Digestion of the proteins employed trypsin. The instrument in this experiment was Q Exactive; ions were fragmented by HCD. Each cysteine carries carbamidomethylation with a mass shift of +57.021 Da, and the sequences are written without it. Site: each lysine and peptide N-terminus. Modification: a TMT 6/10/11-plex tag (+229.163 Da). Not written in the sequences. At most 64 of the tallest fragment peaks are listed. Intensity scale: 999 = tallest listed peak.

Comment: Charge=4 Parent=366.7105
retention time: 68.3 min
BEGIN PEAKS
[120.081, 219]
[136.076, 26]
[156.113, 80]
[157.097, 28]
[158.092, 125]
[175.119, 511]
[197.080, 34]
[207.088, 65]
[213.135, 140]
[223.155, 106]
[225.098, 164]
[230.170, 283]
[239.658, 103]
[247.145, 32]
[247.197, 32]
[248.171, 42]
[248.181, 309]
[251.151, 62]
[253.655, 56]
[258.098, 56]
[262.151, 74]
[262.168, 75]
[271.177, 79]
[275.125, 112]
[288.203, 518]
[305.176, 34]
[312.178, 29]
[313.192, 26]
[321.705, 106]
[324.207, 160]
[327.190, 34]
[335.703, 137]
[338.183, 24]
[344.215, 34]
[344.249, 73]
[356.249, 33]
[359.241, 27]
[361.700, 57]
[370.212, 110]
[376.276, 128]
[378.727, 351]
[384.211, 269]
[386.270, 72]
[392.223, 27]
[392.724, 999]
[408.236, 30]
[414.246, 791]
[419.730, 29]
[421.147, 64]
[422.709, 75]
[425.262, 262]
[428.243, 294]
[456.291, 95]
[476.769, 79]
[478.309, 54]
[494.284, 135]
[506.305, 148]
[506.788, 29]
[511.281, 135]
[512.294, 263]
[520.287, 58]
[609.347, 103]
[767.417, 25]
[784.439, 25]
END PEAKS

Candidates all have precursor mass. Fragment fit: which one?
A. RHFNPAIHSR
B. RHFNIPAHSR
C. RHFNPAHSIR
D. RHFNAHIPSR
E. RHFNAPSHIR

E
b and y ion matches: 9 for A, 7 for B, 10 for C, 10 for D and 16 for E.

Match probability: 0.99
Explained peaks:
| m/z | ion |
|---|---|
| 175.12 | y1 |
| 288.20 | y2 |
| 425.26 | y3 |
| 213.14 | y3^2 |
| 512.29 | y4 |
| 609.35 | y5 |
| 305.18 | y5^2 |
| 386.27 | b1 |
| 262.17 | b2^2 |
| 335.70 | b3^2 |
| 784.44 | b4 |
| 392.72 | b4^2 |
| 262.15 | b4^3 |
| 428.24 | b5^2 |
| 476.77 | b6^2 |
| 520.29 | b7^2 |
| 158.09 | y1-NH3 |
| 271.18 | y2-NH3 |
| 408.24 | y3-NH3 |
| 494.28 | y4-H2O |
| 506.31 | b2-NH3 |
| 253.66 | b2-NH3^2 |
| 327.19 | b3-NH3^2 |
| 767.42 | b4-NH3 |
| 384.21 | b4-NH3^2 |
| 419.73 | b5-NH3^2 |
| 511.28 | b7-H2O^2 |
| 207.09 | internal SH-H2O |
| 223.16 | internal HI-CO |
| 225.10 | internal SH |
| 251.15 | internal HI |
| 338.18 | internal SHI |
| 120.08 | immonium F |
| 230.17 | tag ion |